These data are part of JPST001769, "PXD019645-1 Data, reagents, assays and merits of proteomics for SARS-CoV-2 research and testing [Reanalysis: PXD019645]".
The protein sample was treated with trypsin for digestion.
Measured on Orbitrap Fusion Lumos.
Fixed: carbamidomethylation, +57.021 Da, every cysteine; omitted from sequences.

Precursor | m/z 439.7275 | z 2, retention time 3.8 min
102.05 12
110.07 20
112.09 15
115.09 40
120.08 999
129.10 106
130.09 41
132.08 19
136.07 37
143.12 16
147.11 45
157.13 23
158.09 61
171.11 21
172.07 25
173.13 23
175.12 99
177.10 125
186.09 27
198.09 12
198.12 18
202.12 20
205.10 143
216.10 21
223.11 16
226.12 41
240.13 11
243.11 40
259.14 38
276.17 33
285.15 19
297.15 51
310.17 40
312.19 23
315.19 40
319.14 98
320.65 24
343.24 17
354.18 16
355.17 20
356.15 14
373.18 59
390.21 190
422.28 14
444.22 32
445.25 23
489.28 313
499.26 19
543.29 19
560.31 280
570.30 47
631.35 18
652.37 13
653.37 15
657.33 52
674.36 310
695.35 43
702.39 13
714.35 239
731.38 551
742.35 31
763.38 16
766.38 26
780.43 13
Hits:
1. FGNAVNTR	99%
Molecular formula: C37H59N13O12; Calculated mass: 877.4406 Da; Precursor error: -0.2 ppm; Share of listed intensity explained: 79%; Neutral mass: 877.440 Da
Annotation:
102.05 12 none
110.07 20 none
112.09 15 Imm-R-NH3
115.09 40 none
120.08 999 Imm-F
129.10 106 none
130.09 41 none
132.08 19 none
136.07 37 none
143.12 16 internal AV-CO
147.11 45 none
157.13 23 none
158.09 61 y1-NH3
171.11 21 internal AV
172.07 25 internal GN
173.13 23 none
175.12 99 y1
177.10 125 a2
186.09 27 internal NA
198.09 12 internal NT-H2O
198.12 18 none
202.12 20 none
205.10 143 b2
216.10 21 internal NT
223.11 16 none
226.12 41 none
240.13 11 none
243.11 40 internal GNA
259.14 38 y2-NH3
276.17 33 y2
285.15 19 internal NAV
297.15 51 none
310.17 40 none
312.19 23 none
315.19 40 none
319.14 98 b3
320.65 24 none
343.24 17 none
354.18 16 none
355.17 20 none
356.15 14 none
373.18 59 y3-NH3
390.21 190 y3
422.28 14 none
444.22 32 none
445.25 23 none
489.28 313 y4
499.26 19 none
543.29 19 y5-NH3
560.31 280 y5
570.30 47 none
631.35 18 none
652.37 13 none
653.37 15 none
657.33 52 y6-NH3
674.36 310 y6
695.35 43 none
702.39 13 none
714.35 239 y7-NH3
731.38 551 y7
742.35 31 none
763.38 16 none
766.38 26 none
780.43 13 none